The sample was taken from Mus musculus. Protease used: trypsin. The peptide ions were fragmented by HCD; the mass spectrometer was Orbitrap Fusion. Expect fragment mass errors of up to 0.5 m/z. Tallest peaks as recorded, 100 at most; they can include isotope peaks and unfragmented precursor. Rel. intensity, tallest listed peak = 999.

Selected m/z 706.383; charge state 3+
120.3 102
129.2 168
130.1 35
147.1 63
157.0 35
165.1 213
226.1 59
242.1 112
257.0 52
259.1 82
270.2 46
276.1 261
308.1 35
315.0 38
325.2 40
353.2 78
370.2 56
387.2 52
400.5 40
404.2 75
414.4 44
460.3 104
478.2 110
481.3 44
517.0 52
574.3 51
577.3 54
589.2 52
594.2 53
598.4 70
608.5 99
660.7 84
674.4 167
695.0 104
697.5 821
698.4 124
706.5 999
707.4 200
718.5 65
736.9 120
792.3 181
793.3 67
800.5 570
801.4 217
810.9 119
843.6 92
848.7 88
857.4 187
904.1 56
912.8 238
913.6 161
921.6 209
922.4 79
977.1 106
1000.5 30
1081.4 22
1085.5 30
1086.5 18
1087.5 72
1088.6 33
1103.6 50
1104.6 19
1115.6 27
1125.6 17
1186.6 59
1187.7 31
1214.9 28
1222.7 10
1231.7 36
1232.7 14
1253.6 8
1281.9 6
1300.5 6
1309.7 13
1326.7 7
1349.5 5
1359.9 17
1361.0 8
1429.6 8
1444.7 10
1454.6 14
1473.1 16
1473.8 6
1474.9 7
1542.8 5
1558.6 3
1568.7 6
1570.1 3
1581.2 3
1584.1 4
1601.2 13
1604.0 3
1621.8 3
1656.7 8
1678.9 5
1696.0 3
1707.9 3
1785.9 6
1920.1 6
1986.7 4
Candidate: FQQLQLQQQEKESNLKK (99%)
Mods: none; Calculated monoisotopic mass: 2116.1277 Da; Cleavages seen: 9 of 16; Protein match: Microtubule-actin cross-linking factor 1, isoforms 1/2/3/4 (Macf1, Q9QXZ0); Position in protein: 4164-4180
Ions assigned: y1 147.1, y5 589.2, y6 718.5, y9 1103.6, y10 1231.7, y11 1359.9, y12++ 736.9, y14++ 857.4, y15++ 921.6, b2 276.1, b3 404.2, y1-H2O 129.2, y3-H2O 370.2, y14-H2O++ 848.7, b3-NH3 387.2, b9-NH3 1125.6, b2-NH3 or b4++ 259.1, y13-H2O++ or y13-NH3++ 792.3, y15-H2O++ or b15-H2O++ 912.8, immonium F 120.3, y9 M+1 1104.6, y10 M+1 1232.7, y11 M+1 1361.0